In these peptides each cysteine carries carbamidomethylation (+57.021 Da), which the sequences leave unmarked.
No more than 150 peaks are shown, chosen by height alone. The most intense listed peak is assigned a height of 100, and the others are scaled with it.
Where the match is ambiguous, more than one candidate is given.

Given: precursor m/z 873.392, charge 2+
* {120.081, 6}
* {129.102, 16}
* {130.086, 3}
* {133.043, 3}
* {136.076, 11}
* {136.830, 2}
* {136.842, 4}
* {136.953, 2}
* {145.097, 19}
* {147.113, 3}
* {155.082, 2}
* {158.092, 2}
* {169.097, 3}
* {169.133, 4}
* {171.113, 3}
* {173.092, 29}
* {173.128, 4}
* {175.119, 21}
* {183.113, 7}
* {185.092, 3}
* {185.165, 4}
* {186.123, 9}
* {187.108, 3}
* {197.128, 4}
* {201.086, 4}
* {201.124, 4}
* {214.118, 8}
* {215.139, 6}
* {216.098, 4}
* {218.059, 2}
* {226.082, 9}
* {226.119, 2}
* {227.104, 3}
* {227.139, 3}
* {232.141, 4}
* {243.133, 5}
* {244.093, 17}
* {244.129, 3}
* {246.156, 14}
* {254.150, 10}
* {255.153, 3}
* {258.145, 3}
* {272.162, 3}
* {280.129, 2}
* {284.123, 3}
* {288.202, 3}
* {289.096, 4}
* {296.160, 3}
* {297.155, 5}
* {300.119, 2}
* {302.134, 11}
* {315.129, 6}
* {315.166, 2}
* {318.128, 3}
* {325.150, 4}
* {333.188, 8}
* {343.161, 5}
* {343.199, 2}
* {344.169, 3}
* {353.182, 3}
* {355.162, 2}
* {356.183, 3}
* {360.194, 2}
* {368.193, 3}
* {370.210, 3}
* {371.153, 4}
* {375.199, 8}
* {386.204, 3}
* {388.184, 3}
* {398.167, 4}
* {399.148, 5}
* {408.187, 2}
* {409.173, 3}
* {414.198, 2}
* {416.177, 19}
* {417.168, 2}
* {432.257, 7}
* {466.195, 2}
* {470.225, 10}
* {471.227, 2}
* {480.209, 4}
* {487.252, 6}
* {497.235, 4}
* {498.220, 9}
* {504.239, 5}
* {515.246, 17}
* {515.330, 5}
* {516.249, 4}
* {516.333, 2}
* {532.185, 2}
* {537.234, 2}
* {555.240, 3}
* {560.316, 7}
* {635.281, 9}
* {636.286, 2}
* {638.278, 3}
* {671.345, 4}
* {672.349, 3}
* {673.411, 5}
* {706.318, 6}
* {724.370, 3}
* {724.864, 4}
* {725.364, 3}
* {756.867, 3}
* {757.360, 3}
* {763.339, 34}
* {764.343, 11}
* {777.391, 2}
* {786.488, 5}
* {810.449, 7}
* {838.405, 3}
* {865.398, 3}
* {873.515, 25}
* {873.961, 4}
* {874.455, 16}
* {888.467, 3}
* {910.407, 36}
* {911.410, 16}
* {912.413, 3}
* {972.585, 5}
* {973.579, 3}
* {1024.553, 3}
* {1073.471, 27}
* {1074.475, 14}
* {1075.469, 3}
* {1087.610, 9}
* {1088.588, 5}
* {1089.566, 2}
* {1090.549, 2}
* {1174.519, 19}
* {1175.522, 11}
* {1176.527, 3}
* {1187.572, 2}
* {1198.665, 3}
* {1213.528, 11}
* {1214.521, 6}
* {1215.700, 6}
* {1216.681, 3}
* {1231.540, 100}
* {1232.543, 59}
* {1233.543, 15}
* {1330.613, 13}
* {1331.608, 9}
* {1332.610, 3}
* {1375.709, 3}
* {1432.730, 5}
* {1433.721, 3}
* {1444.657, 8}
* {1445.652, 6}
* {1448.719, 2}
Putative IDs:
1. TAENVGTYFGAMEEAR [0.99]
Molecular formula: C74H112N20O27S; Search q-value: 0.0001
Ions assigned:
mz,ion
120.08,imm(F)
136.08,imm(Y)
145.10,a2
155.08,b2-H2O
158.09,y1-NH3
173.09,b2
175.12,y1
186.12,internal-NV-CO
201.09,internal-AE
214.12,internal-NV
216.10,internal-EN-CO
226.08,internal-EN-H2O
244.09,internal-EN
246.16,y2
258.15,internal-VGT
284.12,b3-H2O
302.13,b3
315.13,internal-AEN
325.15,internal-ENV-H2O
343.16,internal-ENV
375.20,y3
388.18,a4
398.17,b4-H2O
399.15,b4-NH3
414.20,internal-AENV
416.18,b4
487.25,a5
497.24,b5-H2O
498.22,b5-NH3
504.24,y4
515.25,b5
516.25,b5 iso1
537.23,y9++
555.24,b6-NH3
635.28,y5
636.29,y5 iso1
706.32,y6
763.34,y7
764.34,y7 iso1
910.41,y8
911.41,y8 iso1
912.41,y8 iso2
1073.47,y9
1074.48,y9 iso1
1075.47,y9 iso2
1174.52,y10
1175.52,y10 iso1
1176.53,y10 iso2
1213.53,y11-H2O
1231.54,y11
1232.54,y11 iso1
1233.54,y11 iso2
1330.61,y12
1331.61,y12 iso1
1332.61,y12 iso2
1444.66,y13
1445.65,y13 iso1

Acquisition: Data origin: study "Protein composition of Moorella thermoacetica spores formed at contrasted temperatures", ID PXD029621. The sample under study is from Moorella thermoacetica ATCC 39073. The sample was digested using trypsin. Instrument = Exactive Plus; fragmentation = HCD.